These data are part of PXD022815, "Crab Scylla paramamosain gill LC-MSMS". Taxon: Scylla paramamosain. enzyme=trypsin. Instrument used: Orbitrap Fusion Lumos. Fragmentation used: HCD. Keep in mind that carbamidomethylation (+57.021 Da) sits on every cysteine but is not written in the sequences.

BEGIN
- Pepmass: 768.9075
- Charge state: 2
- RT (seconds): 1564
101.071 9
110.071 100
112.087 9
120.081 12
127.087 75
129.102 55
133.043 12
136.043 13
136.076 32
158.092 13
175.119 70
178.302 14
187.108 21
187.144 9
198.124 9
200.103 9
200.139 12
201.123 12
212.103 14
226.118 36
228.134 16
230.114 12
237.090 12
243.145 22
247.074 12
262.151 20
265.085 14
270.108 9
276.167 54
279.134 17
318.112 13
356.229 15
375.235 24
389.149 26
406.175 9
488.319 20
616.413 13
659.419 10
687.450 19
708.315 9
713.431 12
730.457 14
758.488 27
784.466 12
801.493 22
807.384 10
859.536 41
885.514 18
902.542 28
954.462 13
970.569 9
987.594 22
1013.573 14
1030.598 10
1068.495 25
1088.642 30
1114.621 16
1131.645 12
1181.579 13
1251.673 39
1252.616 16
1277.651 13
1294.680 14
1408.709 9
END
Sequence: KGVAINFVTSEDTR (near certain)
Modified residues: none; Elemental formula: C66H109N19O23; Monoisotopic mass: 1535.7944 Da; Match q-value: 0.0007; Precursor neutral mass: 1535.800 Da
Fragment assignments: {"y1": 175.119, "y2": 276.167, "y6": 708.315, "y7": 807.384, "y9": 1068.495, "y10": 1181.579, "y11": 1252.616, "y13": 1408.709, "b4": 356.229, "y1-NH3": 158.092, "immonium R-NH3": 112.087, "immonium F": 120.081}